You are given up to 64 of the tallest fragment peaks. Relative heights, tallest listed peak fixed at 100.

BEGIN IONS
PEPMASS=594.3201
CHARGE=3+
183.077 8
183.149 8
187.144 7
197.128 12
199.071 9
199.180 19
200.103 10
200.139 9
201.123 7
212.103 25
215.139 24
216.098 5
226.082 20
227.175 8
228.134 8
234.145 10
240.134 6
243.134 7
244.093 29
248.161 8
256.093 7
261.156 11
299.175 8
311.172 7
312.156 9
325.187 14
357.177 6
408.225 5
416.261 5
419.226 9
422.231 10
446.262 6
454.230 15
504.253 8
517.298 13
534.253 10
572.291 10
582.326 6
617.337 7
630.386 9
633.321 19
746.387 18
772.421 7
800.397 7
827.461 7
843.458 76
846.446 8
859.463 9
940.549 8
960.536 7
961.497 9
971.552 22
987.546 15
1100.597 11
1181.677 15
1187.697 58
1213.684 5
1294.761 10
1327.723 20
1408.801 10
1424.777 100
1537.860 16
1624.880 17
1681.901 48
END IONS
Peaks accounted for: 1424.777 -> y13, 843.458 -> y8, 244.093 -> b2, 212.103 -> int PN, 215.139 -> int LE-CO, 971.552 -> y9, 1327.723 -> y12, 226.082 -> b2-H2O, 633.321 -> y6, 1537.860 -> y14, 454.230 -> b4, 325.187 -> int NLP, 1100.597 -> y10, 234.145 -> y2, 534.253 -> y5, 422.231 -> y8^2+, 419.226 -> y4, 200.139 -> int NL-CO, 228.134 -> int NL, 243.134 -> int LE, 582.326 -> int PNLEK, 357.177 -> b3, 216.098 -> a2, 1213.684 -> y11
Assignment: ENLPNLEKPIVDNASK
Reliability: very high
Formula: C77H129N21O27; Calculated monoisotopic mass: 1779.9367 Da; Intensity explained: 51%; Bonds covered: 11 of 15; Protein's organism: Saccharomyces cerevisiae; Residues whose order the peaks leave open: E1-N2, P9-I10, N13-A14, S15-K16

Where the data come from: The sample under study is from Saccharomyces cerevisiae. Experimental condition: material: affinity pull-down eluate. The digesting enzyme was trypsin. Instrument | Orbitrap Fusion Lumos. Fragment m/z values are singly charged equivalents where a charge could be assigned, and as recorded otherwise.